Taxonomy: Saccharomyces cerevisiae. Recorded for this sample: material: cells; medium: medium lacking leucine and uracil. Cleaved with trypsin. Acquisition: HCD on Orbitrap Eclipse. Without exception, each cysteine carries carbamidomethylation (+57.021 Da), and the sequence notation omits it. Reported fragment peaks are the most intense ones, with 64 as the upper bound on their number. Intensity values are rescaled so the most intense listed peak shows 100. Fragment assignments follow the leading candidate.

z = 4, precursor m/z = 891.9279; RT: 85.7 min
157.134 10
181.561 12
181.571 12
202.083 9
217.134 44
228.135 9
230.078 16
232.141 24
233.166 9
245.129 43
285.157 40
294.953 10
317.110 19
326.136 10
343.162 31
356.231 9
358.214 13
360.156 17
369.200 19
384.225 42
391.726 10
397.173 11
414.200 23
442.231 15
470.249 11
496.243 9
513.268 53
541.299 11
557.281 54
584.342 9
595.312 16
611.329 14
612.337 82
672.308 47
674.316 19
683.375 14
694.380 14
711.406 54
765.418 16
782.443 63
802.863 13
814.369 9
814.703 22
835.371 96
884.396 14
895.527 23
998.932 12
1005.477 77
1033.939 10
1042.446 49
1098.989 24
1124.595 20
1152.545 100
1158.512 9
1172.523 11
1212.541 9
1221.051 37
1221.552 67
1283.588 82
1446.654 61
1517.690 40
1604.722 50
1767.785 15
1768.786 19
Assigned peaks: 202.083 internal SN, 217.134 internal PF-CO, 228.135 internal LN, 230.078 internal ND, 232.141 y2+, 245.129 internal PF, 285.157 b2+, 317.110 internal SND, 343.162 internal NVE, 356.231 a3+, 358.214 internal PFI, 360.156 internal DPF, 369.200 y3+, 384.225 b3+, 391.726 b7++, 414.200 internal ALND, 442.231 internal NVEV, 470.249 y4+, 496.243 b4-NH3+, 513.268 b4+, 557.281 y5+, 584.342 a5+, 595.312 b5-NH3+, 611.329 b11++, 612.337 b5+, 672.308 y6+, 674.316 internal PFISND, 694.380 b6-NH3+, 711.406 b6+, 765.418 b7-NH3+, 782.443 b7+, 802.863 y13++, 814.369 y20+++, 814.703 y20+++ isotope, 835.371 y7+, 884.396 y14++, 895.527 b8+, 998.932 y16++, 1005.477 y8+, 1033.939 y17-NH3++, 1042.446 y17++, 1098.989 y18++, 1124.595 b10+, 1152.545 y9+, 1172.523 y19++, 1212.541 y20-NH3++, 1221.051 y20++, 1221.552 y20++ isotope, 1283.588 y10+, 1446.654 y11+, 1517.690 y12+, 1604.722 y13+, 1767.785 y14+, 1768.786 y14+ isotope
Candidate: K(ac)NVEVVALNDPFISNDYSAYMFK(ac)YDSTHGR
Assignment confidence: likely, 80%
Also possible: (ac)-KNVEVVALNDPFISNDYSAYMFK(ac)YDSTHGR (unlikely, 5%); none of these (unlikely, 15%)
Too few site-determining ions to place the modification firmly.
Source protein: Glyceraldehyde-3-phosphate dehydrogenase 2 (TDH2, P00358)
Residues: 24-53
Protein's organism: Saccharomyces cerevisiae